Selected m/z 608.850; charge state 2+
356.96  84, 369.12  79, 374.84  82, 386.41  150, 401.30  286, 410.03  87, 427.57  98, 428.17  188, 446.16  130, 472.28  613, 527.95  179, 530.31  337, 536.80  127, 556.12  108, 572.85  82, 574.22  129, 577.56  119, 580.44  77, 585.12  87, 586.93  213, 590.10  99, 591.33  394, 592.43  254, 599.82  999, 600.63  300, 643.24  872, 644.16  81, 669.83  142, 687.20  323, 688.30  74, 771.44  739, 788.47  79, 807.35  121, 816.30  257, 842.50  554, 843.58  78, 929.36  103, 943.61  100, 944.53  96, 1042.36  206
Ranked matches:
  SGETAKIEIIR, 99%
Modified residues: none; Molecular formula: C52H93N15O18; Bonds covered: 8 of 10; Species: Akkermansia muciniphila; Observed mass: 1215.685 Da; Order not fixed by the main ion series: S1-G2, I10-R11
Peak assignments:
| m/z | ion |
|---|---|
| 599.82 | precursor-H2O(2+) |
| 643.24 | y5 |
| 771.44 | y6 |
| 472.28 | y8(2+) |
| 842.50 | y7 |
| 530.31 | y4 |
| 687.20 | b7 |
| 401.30 | y3 |
| 816.30 | b8 |
| 428.17 | b5-H2O |
| 527.95 | y9-H2O(2+) |
| 386.41 | y6(2+) |
| 446.16 | b5 |
| 574.22 | b6 |
| 536.80 | y9(2+) |
| 929.36 | b9 |
| 943.61 | y8 |
| 644.16 | y5 isotope |
| 788.47 | a8 |
| 843.58 | y7 isotope |
| 688.30 | b7 isotope |

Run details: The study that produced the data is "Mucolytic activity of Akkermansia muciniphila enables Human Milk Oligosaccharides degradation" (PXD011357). Taxonomy: Akkermansia muciniphila ATCC BAA-835. Digestion was done with trypsin. Instrument: LTQ Orbitrap (fragmentation by CID). The fragment scans are low resolution (about ±0.5 m/z).